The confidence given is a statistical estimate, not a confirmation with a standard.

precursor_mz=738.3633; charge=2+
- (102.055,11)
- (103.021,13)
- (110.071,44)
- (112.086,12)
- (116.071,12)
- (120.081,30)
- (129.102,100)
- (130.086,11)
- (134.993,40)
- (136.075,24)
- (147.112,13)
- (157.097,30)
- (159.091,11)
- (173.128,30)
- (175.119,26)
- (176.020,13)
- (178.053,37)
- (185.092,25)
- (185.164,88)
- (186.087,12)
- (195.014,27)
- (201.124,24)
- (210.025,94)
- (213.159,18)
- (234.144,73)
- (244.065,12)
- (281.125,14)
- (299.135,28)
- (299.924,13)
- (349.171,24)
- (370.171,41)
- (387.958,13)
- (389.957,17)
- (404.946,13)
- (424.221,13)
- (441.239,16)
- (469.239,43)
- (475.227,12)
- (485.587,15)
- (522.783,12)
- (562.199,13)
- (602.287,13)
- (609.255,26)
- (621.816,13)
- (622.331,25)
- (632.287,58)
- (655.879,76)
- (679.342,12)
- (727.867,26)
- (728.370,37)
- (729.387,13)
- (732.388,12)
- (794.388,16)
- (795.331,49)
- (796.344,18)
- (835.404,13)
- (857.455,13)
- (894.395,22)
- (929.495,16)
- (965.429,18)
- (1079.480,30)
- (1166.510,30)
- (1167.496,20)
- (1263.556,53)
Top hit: VLPSNAVWMEN(deam)SK
Reliability: 99%
Other possibilities: none
Modifications: deamidation on N11 | Share of listed intensity explained: 45% | Backbone bonds with an ion: 10 of 12 | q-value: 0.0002 | Source protein: Acyl-coenzyme A thioesterase 9, mitochondrial (ACOT9, Q9Y305) | Position in protein: 280-292 | Taxon: Homo sapiens | Precursor neutral mass: 1474.712 Da
Annotation: 102.06 (Imm-E), 129.10 (y1-H2O), 130.09 (y1-NH3), 147.11 (y1), 159.09 (Imm-W), 185.16 (a2), 213.16 (b2), 234.14 (y2), 281.13 (internal-PSN-H2O), 299.14 (internal-PSN), 349.17 (y3), 370.17 (internal-PSNA), 469.24 (internal-PSNAV), 562.20 (internal-WMEN(deam)), 609.26 (y5), 632.29 (y11(2+)), 795.33 (y6), 894.40 (y7), 965.43 (y8), 1079.48 (y9), 1166.51 (y10), 1263.56 (y11)

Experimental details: Species listed for the study: Homo sapiens and Mus musculus. Protease: trypsin. MS used: Q Exactive.